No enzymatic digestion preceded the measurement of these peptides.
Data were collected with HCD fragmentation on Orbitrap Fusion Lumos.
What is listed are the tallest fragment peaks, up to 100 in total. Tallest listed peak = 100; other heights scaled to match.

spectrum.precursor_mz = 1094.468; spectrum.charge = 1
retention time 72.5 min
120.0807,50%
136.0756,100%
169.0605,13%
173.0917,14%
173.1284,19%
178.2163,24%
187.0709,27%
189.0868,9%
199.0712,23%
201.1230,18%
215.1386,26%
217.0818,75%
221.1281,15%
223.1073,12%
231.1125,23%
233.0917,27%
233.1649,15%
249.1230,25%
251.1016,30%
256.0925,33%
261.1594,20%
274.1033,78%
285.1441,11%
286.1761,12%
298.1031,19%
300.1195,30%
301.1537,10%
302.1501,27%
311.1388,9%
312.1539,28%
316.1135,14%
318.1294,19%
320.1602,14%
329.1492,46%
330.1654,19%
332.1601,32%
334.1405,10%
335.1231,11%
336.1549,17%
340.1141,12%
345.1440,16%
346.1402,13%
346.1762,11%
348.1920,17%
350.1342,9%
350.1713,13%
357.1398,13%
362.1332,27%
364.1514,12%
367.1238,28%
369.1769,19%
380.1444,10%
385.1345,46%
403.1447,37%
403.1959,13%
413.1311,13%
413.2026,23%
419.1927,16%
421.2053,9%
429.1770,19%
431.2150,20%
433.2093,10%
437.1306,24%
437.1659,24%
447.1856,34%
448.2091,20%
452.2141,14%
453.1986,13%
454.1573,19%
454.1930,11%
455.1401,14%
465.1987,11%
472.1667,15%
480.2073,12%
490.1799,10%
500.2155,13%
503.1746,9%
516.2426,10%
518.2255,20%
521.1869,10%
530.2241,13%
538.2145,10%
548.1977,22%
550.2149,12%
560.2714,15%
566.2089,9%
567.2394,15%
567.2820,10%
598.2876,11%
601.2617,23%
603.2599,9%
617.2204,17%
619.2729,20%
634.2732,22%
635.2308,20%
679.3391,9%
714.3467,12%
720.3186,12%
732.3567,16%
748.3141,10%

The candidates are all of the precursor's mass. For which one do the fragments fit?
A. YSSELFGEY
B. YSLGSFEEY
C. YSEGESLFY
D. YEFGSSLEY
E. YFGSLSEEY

Option C.

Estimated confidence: 98%
Ion assignments: {"imm(F)": 120.0807, "imm(Y)": 136.0756, "a2": 223.1073, "b2": 251.1016, "y2-H2O": 311.1388, "y2": 329.1492, "b3": 380.1444, "b4": 437.1659, "a5": 538.2145, "b5-H2O": 548.1977, "b5": 566.2089, "b6-H2O": 635.2308, "b7-H2O": 748.3141}